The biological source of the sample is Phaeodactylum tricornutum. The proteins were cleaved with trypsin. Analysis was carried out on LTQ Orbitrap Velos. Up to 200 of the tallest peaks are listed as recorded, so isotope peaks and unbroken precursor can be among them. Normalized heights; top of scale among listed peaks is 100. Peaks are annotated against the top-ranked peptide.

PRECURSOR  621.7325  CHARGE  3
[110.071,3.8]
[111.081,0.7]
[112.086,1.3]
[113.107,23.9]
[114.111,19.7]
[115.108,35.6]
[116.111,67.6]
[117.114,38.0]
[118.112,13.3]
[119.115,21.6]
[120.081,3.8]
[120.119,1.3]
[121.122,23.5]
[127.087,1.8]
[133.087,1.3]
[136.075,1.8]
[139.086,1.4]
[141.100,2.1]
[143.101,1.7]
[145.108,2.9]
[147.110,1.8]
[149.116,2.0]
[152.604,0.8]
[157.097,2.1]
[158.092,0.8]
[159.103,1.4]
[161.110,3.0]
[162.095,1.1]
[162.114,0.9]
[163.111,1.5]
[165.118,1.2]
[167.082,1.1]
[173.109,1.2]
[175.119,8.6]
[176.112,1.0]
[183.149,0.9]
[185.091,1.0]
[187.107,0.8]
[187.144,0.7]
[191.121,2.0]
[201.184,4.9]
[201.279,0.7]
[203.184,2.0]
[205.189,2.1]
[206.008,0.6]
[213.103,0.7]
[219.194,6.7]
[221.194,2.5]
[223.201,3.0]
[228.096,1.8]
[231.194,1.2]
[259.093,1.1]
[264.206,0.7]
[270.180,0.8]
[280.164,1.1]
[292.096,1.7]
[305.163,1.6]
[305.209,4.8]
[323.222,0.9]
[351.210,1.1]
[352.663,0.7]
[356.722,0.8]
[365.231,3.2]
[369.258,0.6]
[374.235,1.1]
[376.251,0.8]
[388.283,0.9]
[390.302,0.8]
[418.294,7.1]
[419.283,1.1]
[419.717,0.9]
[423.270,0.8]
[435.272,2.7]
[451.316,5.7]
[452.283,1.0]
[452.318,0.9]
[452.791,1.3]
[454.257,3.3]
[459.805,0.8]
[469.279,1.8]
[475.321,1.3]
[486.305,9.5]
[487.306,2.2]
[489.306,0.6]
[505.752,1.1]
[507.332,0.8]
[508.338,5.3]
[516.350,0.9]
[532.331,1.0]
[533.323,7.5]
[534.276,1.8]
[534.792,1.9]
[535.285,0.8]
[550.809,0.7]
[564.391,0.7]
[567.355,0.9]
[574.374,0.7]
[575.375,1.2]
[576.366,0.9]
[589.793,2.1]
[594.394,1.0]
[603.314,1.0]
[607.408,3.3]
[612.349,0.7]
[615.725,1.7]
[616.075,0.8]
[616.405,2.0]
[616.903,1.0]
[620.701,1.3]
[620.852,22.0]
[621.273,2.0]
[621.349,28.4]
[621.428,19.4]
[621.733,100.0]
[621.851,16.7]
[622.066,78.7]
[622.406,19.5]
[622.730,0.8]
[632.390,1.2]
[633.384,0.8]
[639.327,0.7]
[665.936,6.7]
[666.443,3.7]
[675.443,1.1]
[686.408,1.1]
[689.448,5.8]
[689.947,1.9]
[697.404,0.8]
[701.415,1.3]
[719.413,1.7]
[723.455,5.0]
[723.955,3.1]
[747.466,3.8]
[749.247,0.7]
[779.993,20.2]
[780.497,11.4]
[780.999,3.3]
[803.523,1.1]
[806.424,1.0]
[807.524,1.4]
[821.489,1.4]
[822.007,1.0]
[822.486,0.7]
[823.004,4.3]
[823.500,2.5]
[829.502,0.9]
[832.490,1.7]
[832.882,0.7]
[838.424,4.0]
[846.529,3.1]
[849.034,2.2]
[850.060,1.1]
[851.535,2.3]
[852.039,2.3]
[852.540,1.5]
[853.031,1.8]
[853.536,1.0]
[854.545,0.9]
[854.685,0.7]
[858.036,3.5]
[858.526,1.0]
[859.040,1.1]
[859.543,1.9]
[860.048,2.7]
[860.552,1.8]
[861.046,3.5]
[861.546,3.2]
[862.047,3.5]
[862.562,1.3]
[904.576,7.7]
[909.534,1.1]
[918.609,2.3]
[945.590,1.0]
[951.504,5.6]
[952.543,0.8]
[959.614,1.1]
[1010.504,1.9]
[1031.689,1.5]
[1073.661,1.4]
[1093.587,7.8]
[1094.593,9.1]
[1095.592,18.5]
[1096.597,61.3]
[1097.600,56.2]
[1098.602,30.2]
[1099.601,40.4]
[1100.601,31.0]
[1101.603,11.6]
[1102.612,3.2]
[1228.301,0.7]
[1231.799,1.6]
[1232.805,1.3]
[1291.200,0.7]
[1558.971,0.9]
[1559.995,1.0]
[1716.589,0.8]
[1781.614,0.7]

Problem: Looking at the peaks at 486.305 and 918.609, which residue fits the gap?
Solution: The difference is 432.304, which corresponds to lysine (K) with an iTRAQ 8-plex tag, residue mass 432.300.

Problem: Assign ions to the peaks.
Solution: p(3+) = 621.733 | p(3+) iso1 = 622.066 | reporter ion = 116.111 | reporter ion = 117.114 | reporter ion = 115.108 | reporter ion = 113.107 | reporter ion = 121.122 | reporter ion = 119.115 | reporter ion = 114.111 | p(3+) iso2 = 622.406 | reporter ion = 118.112 | y4 = 486.305 | y1 = 175.119 | b2 = 533.323 | b1 = 418.294 | y9(2+) = 665.936 | b7(2+) = 689.448 | y10(2+) = 723.455 | y9(2+) iso1 = 666.443 | y8-H2O(2+) = 607.408 | y10(2+) iso1 = 723.955 | y5 = 918.609 | y4 iso1 = 487.306 | y8(2+) = 616.405 | b7(2+) iso1 = 689.947 | y4-NH3 = 469.279 | p-H2O(3+) = 615.725 | b4 = 719.413 | y8 = 1231.799 | y6 = 1031.689 | reporter ion = 120.119 | b4-H2O = 701.415 | Imm-R-NH3 = 112.086 | y8 iso1 = 1232.805 | b3 = 632.390 | y8(2+) iso1 = 616.903 | b6 = 945.590 | y6(2+) = 516.350 | a1 = 390.302 | y1-NH3 = 158.092 | y6-H2O(2+) = 507.332 | y5(2+) = 459.805

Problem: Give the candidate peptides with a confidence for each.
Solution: {"(itraq8)-LDVSLLK(itraq8)PITR": "99%"}

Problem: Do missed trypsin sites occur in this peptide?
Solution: None were missed.

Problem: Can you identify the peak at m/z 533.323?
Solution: What appears at m/z 533.323 is b2, namely the first 2 residues (LD), charge 1+.

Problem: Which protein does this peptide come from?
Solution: Flavin reductase like domain-containing protein (PTTT1_LOCUS26241, A0A8J9SXG1), residues 390 to 400.

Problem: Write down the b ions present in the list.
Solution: b1, b2, b3, b4, b6 and b7.